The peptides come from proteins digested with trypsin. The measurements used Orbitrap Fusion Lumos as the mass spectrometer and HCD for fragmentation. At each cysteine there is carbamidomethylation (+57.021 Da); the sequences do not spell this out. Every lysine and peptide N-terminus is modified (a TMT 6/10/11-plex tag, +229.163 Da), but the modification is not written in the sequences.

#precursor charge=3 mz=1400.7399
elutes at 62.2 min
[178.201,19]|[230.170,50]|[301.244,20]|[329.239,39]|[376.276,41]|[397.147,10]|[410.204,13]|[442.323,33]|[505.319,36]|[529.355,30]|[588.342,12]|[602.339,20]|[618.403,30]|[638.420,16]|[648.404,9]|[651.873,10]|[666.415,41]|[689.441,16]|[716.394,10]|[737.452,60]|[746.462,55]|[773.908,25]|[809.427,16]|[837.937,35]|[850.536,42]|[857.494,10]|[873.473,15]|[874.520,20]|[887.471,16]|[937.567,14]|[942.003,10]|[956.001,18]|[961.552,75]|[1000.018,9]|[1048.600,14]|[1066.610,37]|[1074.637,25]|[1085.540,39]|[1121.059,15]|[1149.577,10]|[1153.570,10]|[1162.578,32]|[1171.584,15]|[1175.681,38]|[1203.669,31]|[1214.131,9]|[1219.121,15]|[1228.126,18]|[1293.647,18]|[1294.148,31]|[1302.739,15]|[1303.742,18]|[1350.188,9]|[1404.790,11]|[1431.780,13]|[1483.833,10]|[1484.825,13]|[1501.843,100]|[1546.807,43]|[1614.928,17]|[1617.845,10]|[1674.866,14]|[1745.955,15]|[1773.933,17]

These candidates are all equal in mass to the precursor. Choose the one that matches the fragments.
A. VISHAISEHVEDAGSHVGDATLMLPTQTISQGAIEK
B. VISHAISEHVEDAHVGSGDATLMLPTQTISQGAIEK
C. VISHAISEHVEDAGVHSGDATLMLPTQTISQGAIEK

Option: C; peptide: VISHAISEHVEDAGVHSGDATLMLPTQTISQGAIEK. Matched b and y ion counts: 42 for A, 41 for B and 44 for C.

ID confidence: almost certain, 99%
Fragment ions: tag ion 230.170 | a1 301.244 | b1 329.239 | y1 376.276 | int. HSGD 397.147 | b2 442.323 | y2 505.319 | b3 529.355 | y9 2+ 588.342 | b9 2+ 602.339 | y3 618.403 | a4 638.420 | b4-H2O 648.404 | b10 2+ 651.873 | b4 666.415 | y4 689.441 | b11 2+ 716.394 | b5 737.452 | y5 746.462 | b12 2+ 773.908 | b13 2+ 809.427 | b14 2+ 837.937 | b6 850.536 | y6-NH3 857.494 | y6 874.520 | b15 2+ 887.471 | b7 937.567 | b16 2+ 956.001 | y7 961.552 | b8-H2O 1048.600 | b8 1066.610 | y8 1074.637 | b19 2+ 1085.540 | b20 2+ 1121.059 | b21-H2O 2+ 1162.578 | b21 2+ 1171.584 | y9 1175.681 | b9 1203.669 | b22-H2O 2+ 1219.121 | b22 2+ 1228.126 | b23 2+ 1293.647 | b23 2+ M+1 1294.148 | b10 1302.739 | y10 1303.742 | b24 2+ 1350.188 | y11 1404.790 | b11 1431.780 | y12-H2O 1483.833 | y12-NH3 1484.825 | y12 1501.843 | b12 1546.807 | y13 1614.928 | b13 1617.845 | b14 1674.866 | y14 1745.955 | b15 1773.933